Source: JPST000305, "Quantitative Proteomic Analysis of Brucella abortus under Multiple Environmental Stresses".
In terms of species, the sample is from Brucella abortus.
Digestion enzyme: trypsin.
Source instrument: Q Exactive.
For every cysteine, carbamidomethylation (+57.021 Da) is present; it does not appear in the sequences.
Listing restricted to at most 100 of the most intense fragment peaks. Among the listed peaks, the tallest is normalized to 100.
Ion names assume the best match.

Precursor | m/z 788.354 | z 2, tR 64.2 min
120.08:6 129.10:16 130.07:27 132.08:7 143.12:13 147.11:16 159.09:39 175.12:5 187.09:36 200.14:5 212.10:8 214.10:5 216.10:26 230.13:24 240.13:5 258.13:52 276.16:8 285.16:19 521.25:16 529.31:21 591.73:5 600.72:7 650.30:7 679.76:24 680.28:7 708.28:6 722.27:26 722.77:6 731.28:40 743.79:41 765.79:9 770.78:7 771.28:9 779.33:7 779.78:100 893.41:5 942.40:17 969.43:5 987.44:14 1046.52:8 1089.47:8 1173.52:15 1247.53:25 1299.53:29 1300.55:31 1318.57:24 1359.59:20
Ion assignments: 147.11 (y1); 521.25 (y4); 650.30 (y5); 779.33 (y6); 942.40 (y7); 1089.47 (y8); 1247.53 (y10); 1318.57 (y11); 129.10 (y1-18); 1300.55 (y11-18); 230.13 (a2); 120.08 (F immonium); 159.09 (W immonium)
Plausible peptides:
1. AWAGTFYEEGWMK [99%]
Modified residues: none
Molecular formula: C75H98N16O20S
Theoretical neutral mass: 1574.6864 Da
Matched intensity: 27%
Bonds covered: 8 of 12
From protein: Sulfatase (BruAb2_1121, Q576E2)
Location: 85-97
Precursor neutral mass: 1574.693 Da
Stretches of unproven order: A1-W2, G4-T5, G10-M12